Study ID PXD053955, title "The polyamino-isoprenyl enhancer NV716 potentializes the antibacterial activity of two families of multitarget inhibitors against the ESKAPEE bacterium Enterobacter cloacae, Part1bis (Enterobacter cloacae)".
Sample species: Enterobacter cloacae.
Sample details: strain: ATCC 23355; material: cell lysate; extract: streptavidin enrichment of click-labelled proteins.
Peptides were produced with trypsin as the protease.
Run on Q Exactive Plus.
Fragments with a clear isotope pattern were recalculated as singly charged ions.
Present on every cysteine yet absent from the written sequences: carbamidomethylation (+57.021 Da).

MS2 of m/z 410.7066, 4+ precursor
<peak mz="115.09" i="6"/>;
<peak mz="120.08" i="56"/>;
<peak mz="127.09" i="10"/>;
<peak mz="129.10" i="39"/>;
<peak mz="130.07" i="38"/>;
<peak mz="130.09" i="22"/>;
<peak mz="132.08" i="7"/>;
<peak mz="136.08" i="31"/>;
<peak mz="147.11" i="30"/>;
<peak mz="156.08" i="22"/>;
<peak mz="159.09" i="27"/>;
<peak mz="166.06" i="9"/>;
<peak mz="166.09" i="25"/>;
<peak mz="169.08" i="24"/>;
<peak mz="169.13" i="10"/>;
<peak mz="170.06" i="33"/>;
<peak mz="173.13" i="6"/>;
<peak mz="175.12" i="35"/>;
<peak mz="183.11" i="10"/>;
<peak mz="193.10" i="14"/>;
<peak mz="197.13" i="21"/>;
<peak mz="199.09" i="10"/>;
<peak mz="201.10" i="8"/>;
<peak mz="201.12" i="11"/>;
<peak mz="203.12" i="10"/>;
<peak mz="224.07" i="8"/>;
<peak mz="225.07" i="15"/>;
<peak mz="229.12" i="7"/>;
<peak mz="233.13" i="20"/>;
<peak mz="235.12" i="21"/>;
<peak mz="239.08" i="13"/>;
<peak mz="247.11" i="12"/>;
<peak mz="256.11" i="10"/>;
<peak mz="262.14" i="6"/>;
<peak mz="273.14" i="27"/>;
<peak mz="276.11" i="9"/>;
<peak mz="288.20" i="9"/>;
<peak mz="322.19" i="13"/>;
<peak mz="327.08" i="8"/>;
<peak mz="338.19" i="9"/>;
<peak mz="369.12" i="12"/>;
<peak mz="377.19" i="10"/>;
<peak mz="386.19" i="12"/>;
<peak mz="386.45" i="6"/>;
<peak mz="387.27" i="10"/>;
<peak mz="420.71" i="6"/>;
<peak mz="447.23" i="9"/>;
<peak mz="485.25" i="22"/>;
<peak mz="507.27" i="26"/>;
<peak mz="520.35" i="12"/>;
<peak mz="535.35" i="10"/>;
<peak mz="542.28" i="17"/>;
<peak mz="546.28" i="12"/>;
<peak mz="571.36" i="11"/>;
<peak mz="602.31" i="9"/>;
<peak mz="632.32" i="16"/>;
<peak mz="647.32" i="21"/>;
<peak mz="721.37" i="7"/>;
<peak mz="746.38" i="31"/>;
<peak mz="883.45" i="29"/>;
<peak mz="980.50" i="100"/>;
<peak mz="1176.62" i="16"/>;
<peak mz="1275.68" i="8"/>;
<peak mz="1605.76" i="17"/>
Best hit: NWVM[Oxidation]IPHVTHFDK
Match confidence: high, 98%
Modified residues: oxidation on M4
Molecular formula: C76H110N20O19S
Matched intensity: 41%
Cleavages seen: 8 of 12
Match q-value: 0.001
Residues whose order the peaks leave open: N1-W2, V3-I5, H10-F11
Ion assignments:
<peak mz="115.09" i="6"/> unassigned;
<peak mz="120.08" i="56"/> immonium F;
<peak mz="127.09" i="10"/> unassigned;
<peak mz="129.10" i="39"/> y1-H2O;
<peak mz="130.07" i="38"/> unassigned;
<peak mz="130.09" i="22"/> y1-NH3;
<peak mz="132.08" i="7"/> unassigned;
<peak mz="136.08" i="31"/> unassigned;
<peak mz="147.11" i="30"/> y1;
<peak mz="156.08" i="22"/> unassigned;
<peak mz="159.09" i="27"/> immonium W;
<peak mz="166.06" i="9"/> unassigned;
<peak mz="166.09" i="25"/> unassigned;
<peak mz="169.08" i="24"/> unassigned;
<peak mz="169.13" i="10"/> unassigned;
<peak mz="170.06" i="33"/> unassigned;
<peak mz="173.13" i="6"/> unassigned;
<peak mz="175.12" i="35"/> unassigned;
<peak mz="183.11" i="10"/> unassigned;
<peak mz="193.10" i="14"/> unassigned;
<peak mz="197.13" i="21"/> unassigned;
<peak mz="199.09" i="10"/> unassigned;
<peak mz="201.10" i="8"/> unassigned;
<peak mz="201.12" i="11"/> unassigned;
<peak mz="203.12" i="10"/> unassigned;
<peak mz="224.07" i="8"/> unassigned;
<peak mz="225.07" i="15"/> unassigned;
<peak mz="229.12" i="7"/> unassigned;
<peak mz="233.13" i="20"/> unassigned;
<peak mz="235.12" i="21"/> unassigned;
<peak mz="239.08" i="13"/> unassigned;
<peak mz="247.11" i="12"/> unassigned;
<peak mz="256.11" i="10"/> unassigned;
<peak mz="262.14" i="6"/> y2;
<peak mz="273.14" i="27"/> a2;
<peak mz="276.11" i="9"/> unassigned;
<peak mz="288.20" i="9"/> unassigned;
<peak mz="322.19" i="13"/> unassigned;
<peak mz="327.08" i="8"/> unassigned;
<peak mz="338.19" i="9"/> internal-HVT;
<peak mz="369.12" i="12"/> unassigned;
<peak mz="377.19" i="10"/> unassigned;
<peak mz="386.19" i="12"/> unassigned;
<peak mz="386.45" i="6"/> unassigned;
<peak mz="387.27" i="10"/> unassigned;
<peak mz="420.71" i="6"/> unassigned;
<peak mz="447.23" i="9"/> y11^3;
<peak mz="485.25" i="22"/> internal-VTHF;
<peak mz="507.27" i="26"/> unassigned;
<peak mz="520.35" i="12"/> unassigned;
<peak mz="535.35" i="10"/> unassigned;
<peak mz="542.28" i="17"/> unassigned;
<peak mz="546.28" i="12"/> y4;
<peak mz="571.36" i="11"/> unassigned;
<peak mz="602.31" i="9"/> unassigned;
<peak mz="632.32" i="16"/> unassigned;
<peak mz="647.32" i="21"/> y5;
<peak mz="721.37" i="7"/> unassigned;
<peak mz="746.38" i="31"/> y6;
<peak mz="883.45" i="29"/> y7;
<peak mz="980.50" i="100"/> y8;
<peak mz="1176.62" i="16"/> y10-CH4SO;
<peak mz="1275.68" i="8"/> y11-CH4SO;
<peak mz="1605.76" i="17"/> unassigned